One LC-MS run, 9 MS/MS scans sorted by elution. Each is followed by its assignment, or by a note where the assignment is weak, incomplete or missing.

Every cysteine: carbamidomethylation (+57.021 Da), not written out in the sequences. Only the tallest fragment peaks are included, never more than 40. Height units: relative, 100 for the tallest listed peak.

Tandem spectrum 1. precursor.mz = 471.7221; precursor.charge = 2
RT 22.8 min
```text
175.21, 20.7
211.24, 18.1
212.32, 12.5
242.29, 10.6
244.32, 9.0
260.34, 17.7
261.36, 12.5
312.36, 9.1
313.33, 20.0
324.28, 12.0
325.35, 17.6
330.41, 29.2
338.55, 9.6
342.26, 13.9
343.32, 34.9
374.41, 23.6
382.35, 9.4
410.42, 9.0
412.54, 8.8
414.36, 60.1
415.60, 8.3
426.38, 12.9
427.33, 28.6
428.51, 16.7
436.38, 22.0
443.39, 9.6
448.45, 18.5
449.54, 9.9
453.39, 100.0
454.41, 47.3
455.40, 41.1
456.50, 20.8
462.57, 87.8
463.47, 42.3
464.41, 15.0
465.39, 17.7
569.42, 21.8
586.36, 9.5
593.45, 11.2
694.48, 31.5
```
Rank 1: unidentified

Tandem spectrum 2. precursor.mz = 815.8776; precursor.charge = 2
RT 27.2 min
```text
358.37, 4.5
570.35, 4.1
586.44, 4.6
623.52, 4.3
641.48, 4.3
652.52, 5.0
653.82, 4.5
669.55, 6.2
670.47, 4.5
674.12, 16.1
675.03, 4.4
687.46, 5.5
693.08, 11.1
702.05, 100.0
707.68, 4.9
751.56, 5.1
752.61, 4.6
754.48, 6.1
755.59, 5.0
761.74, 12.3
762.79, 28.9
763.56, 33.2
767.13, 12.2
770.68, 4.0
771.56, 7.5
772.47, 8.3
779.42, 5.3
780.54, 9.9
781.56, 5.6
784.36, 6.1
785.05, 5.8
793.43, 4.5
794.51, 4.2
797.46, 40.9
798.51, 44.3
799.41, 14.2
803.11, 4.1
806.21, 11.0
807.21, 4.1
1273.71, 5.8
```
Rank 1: not identified

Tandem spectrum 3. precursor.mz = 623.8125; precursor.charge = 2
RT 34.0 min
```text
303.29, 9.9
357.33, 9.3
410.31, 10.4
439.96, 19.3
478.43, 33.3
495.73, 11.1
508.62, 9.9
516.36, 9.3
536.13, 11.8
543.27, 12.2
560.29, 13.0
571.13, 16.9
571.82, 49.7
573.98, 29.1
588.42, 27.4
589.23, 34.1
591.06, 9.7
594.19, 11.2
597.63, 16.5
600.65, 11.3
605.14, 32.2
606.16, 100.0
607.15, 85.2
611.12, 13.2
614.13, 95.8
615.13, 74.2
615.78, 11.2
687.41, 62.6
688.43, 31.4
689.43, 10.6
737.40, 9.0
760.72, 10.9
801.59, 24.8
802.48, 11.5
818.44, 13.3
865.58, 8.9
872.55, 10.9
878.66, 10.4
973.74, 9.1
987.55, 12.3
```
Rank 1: WSTANPSTVAGR (confidence 0.90)
Peak identities: 303.29 -> y3, 687.41 -> y7, 801.59 -> y8, 872.55 -> y9, 973.74 -> y10, 560.29 -> b5, 357.33 -> b3-H2O, 543.27 -> b5-NH3, 688.43 -> y7 13C, 802.48 -> y8 13C

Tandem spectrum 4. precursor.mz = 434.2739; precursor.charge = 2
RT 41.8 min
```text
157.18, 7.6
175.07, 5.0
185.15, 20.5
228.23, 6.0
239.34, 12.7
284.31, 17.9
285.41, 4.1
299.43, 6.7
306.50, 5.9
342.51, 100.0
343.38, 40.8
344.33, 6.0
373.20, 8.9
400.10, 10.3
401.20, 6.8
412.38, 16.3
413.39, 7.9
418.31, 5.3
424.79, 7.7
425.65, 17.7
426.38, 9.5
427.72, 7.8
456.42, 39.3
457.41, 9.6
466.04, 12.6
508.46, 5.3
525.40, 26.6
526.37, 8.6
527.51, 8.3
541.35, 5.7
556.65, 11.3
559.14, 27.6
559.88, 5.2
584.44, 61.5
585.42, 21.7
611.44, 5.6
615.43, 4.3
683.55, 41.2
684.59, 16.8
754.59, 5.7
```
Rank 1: LALVAGPAR (confidence 0.70) or something unlisted (confidence 0.30)
Peak identities: 175.07 -> y1, 400.10 -> y4, 683.55 -> y7, 342.51 -> y7++, 754.59 -> y8, 185.15 -> b2, 525.40 -> b6, 228.23 -> y2-H2O, 425.65 -> prec-H2O++, 526.37 -> b6 13C, 684.59 -> y7 13C

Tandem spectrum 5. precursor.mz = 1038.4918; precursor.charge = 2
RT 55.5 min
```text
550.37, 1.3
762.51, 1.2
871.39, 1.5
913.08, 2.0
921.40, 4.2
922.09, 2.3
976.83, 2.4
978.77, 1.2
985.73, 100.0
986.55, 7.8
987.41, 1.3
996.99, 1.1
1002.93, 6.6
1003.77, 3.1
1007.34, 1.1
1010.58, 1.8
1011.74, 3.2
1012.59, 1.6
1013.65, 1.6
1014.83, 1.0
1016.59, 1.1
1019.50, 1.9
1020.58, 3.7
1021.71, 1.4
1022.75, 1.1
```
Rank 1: unknown

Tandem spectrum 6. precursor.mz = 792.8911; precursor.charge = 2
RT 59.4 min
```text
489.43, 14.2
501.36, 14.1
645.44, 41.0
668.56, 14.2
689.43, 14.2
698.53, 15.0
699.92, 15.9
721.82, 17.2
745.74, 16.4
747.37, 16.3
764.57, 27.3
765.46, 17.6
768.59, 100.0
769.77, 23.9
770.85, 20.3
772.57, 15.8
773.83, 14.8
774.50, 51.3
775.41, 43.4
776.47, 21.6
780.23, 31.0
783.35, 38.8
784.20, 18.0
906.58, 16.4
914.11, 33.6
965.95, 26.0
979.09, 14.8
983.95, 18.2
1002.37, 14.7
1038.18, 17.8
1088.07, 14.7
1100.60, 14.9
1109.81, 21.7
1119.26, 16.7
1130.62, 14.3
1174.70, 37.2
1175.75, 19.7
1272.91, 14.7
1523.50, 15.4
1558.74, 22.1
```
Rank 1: no reliable match

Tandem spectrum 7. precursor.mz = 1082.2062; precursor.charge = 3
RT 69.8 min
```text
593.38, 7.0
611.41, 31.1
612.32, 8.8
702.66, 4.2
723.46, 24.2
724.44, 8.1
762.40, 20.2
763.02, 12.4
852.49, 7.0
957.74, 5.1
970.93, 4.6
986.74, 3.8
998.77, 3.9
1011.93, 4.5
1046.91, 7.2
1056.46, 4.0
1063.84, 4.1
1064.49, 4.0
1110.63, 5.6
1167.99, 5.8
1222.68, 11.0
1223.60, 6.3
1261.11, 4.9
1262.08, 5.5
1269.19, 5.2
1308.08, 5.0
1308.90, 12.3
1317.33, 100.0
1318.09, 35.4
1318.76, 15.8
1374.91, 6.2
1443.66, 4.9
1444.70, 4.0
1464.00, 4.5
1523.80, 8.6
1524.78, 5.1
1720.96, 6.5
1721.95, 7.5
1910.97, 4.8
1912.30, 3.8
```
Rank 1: no peptide assigned

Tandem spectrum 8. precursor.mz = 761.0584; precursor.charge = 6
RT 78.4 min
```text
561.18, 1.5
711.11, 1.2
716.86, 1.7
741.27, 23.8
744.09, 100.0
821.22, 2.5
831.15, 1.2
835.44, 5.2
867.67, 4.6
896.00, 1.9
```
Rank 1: not identified

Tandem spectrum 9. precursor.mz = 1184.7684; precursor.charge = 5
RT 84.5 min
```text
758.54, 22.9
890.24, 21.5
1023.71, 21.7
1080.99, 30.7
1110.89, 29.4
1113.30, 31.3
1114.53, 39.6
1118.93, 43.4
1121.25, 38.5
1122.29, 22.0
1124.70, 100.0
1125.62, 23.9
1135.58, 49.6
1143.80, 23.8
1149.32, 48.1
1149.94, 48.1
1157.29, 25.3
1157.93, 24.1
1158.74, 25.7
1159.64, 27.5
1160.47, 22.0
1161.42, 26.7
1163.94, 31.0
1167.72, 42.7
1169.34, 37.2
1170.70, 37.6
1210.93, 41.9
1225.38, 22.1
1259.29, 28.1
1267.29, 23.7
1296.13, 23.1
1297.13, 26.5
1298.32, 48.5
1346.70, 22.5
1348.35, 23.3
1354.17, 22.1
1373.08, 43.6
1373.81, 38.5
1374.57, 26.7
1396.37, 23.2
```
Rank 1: no reliable match

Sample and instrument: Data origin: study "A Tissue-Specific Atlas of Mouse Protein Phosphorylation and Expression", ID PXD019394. The biological source of the sample is Mus musculus. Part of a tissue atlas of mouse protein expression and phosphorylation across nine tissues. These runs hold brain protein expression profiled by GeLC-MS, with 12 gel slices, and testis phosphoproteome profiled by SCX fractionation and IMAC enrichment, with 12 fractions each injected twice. Conditions of this sample: run type: fraction series; material: brain; extract: whole proteome, in-gel tryptic digest; fraction: 3. Enzyme used for proteolysis: trypsin. Note that the data were acquired on LTQ Orbitrap with CID fragmentation. The fragment scans are low resolution (about ±0.5 m/z).